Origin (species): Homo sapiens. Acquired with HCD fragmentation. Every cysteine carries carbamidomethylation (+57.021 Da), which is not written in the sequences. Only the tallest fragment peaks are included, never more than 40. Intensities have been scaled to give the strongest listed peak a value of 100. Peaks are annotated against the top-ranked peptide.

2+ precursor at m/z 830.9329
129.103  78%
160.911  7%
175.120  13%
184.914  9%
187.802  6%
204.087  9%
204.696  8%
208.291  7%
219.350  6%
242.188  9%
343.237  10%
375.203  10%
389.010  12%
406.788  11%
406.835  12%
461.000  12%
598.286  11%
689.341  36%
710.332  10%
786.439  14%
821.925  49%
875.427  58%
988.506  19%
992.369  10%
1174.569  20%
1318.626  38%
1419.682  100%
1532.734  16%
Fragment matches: y1 175.120 | y3 375.203 | y5 689.341 | y6 875.427 | y7 988.506 | y9 1174.569 | y11 1318.626 | y12 1419.682 | b2 242.188 | b3 343.237 | b8 786.439 | precursor-H2O(2+) 821.925
Call: KLTGSGELWWQAER (prob. 0.99)
Modifications: none
Theoretical neutral mass: 1659.8369 Da
Mass error: +8.6 ppm
Share of listed intensity explained: 63%
From protein: T-cell surface glycoprotein CD4 (CD4, P01730)
Measured neutral mass: 1659.851 Da
Order taken from the database: K1-L2, G4-S5, G6-E7, W10-Q11, A12-E13